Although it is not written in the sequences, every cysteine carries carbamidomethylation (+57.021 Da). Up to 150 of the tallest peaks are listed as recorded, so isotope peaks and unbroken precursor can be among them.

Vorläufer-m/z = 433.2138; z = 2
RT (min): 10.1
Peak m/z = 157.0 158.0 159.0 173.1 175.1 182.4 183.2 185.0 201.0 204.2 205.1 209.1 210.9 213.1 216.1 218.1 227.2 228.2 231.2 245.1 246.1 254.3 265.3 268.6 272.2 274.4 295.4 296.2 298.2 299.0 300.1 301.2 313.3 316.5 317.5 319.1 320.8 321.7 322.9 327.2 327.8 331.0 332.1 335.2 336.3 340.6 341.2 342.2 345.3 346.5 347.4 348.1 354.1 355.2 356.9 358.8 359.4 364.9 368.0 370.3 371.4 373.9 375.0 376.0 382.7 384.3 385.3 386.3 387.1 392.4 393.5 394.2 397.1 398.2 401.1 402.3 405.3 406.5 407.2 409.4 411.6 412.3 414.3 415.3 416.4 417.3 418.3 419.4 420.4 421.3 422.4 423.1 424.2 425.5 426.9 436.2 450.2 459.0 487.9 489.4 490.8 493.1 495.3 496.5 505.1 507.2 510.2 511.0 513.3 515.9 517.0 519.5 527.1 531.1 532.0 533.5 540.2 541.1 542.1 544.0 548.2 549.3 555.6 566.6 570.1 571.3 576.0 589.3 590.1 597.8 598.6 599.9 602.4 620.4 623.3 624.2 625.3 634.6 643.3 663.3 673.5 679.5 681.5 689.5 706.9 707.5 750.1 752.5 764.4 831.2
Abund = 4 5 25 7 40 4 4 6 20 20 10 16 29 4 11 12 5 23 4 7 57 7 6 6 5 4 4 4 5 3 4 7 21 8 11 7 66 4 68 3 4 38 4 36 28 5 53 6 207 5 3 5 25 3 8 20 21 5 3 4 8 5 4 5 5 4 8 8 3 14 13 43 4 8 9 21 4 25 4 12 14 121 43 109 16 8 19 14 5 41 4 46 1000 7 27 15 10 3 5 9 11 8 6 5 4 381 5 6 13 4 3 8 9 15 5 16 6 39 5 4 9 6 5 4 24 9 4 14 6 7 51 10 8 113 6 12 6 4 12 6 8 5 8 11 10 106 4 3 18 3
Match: TGSLATCR, probability 0.99
Formula: C33H60N12O13S; Calculated monoisotopic mass: 864.4124 Da; Error: +0.8 ppm; Share of listed intensity explained: 57%; Bonds covered: 5 of 7; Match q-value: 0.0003; Protein: Methylenetetrahydrofolate reductase (yitJ, A0A1F2PCV5); Organism: Acetobacterium wieringae
Identified fragments:
* 175.1 = y1+
* 335.2 = y2+
* 507.2 = y4+
* 620.4 = y5+
* 707.5 = y6+
* 159.0 = b2+
* 246.1 = b3+
* 345.3 = y6-H2O++
* 228.2 = b3-H2O+
* 341.2 = b4-H2O+
* 412.3 = b5-H2O+
* 402.3 = a5+
* 424.2 = precursor-H2O++

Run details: Organisms in this study: Acetobacterium wieringae and Anaerotignum neopropionicum DSM 3847. Recorded for this sample: strain: Acetobacterium wieringae strain JM + Anaerotignum neopropionicum DSM 3847; material: cell pellet; treatment: carbon monoxide with 20 mM acetate; medium: basal medium with 1 mM formate, 0.1 g/L yeast extract, 20 mM acetate, CO/N2/CO2 (50:30:20) headspace; time: day 4; extract: SDS lysate, in-gel trypsin digest; fraction: gel slice 1. The enzyme used for digestion was trypsin. Recorded with CID fragmentation (instrument: LTQ Orbitrap). Low-resolution MS/MS; allow 0.5 m/z on fragment masses.